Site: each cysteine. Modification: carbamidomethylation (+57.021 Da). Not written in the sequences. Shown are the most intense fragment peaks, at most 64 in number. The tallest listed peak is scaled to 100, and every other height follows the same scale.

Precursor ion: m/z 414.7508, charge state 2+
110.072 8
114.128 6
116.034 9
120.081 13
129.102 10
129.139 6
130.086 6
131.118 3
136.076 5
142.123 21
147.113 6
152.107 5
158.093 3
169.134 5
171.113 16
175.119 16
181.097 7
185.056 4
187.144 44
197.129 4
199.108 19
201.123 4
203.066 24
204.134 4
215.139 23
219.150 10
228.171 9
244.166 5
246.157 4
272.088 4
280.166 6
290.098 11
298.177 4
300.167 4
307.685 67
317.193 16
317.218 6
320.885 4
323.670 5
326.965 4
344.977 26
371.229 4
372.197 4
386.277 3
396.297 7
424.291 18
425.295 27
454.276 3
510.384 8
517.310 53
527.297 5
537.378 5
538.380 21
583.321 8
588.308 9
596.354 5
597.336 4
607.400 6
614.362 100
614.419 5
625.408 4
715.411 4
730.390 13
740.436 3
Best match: ITPTVAAR (99%)
Modified residues: none | Molecular formula: C36H65N11O11 | Calculated monoisotopic mass: 827.4865 Da | Error: +0.7 ppm | Explained intensity: 52% | Backbone bonds with an ion: 6 of 7 | Protein: Methyltransferase (Rv3528c, I6YGE4) | Observed mass: 827.487 Da
Peak annotations:
m/z 158.093: y(1)-NH3
m/z 171.113: int. VA
m/z 175.119: y(1)
m/z 181.097: int. TP-H2O
m/z 187.144: a(2)
m/z 197.129: b(2)-H2O
m/z 199.108: int. TP
m/z 201.123: int. TV
m/z 215.139: b(2)
m/z 246.157: y(2)
m/z 280.166: int. PTV-H2O
m/z 298.177: int. PTV
m/z 300.167: y(3)-NH3
m/z 307.685: y(6)²⁺
m/z 317.193: y(3)
m/z 517.310: y(5)
m/z 596.354: y(6)-H2O
m/z 597.336: y(6)-NH3
m/z 614.362: y(6)
m/z 715.411: y(7)

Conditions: Species in the dataset: Homo sapiens and Mycobacterium tuberculosis H37Rv. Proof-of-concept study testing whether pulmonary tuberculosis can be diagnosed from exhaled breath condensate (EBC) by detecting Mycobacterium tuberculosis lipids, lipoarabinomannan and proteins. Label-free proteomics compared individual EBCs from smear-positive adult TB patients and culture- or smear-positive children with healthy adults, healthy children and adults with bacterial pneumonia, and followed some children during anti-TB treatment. Sample details: material: exhaled breath condensate; extract: total protein, trypsin digest. Digestion of the proteins employed trypsin. MS instrument: Q Exactive HF-X.